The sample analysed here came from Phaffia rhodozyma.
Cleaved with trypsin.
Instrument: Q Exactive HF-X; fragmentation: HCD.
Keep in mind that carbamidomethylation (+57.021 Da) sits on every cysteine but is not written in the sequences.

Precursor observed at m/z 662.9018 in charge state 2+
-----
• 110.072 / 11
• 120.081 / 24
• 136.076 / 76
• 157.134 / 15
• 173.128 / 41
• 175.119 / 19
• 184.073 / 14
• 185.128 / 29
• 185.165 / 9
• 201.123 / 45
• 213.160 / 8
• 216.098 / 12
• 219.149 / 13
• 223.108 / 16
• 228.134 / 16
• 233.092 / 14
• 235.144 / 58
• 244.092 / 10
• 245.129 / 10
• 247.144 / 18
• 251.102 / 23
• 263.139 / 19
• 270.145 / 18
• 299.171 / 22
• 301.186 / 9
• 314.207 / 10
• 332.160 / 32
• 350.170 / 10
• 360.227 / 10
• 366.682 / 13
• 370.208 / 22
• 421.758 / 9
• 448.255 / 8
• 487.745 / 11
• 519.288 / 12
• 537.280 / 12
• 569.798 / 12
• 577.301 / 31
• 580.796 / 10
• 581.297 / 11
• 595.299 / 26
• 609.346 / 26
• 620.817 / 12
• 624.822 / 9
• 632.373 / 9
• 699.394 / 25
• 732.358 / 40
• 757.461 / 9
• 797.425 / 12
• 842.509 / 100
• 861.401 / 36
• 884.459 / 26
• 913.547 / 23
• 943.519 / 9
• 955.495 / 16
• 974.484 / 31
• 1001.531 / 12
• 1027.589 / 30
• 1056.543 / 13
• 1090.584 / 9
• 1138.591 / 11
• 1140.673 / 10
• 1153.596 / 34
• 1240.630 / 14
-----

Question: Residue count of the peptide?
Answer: 13 amino acid residues.

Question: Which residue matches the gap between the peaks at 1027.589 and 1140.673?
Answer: The residue mass of leucine or isoleucine (L/I) is 113.084, which matches the gap of 113.084.

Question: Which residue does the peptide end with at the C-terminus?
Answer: R (arginine).

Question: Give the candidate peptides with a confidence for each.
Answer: IALNAPLLSLSGR
P(correct): 99%

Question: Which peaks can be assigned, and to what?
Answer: 157.134 is a2+; 175.119 is y1+; 185.128 is b2+; 421.758 is y8++; 519.288 is y5+; 632.373 is y6+; 842.509 is y8+; 913.547 is y9+; 1027.589 is y10+; 1140.673 is y11+
Probably co-isolated: SLLSSLFSPTASSTPHVTR/3 at m/z 663.35, with 201.123 is b2+; 314.207 is b3+; 609.346 is y5+; 797.425 is y7+; 884.459 is y8+; 955.495 is y9+; 1056.543 is y10+; 1153.596 is y11+; 1240.630 is y12+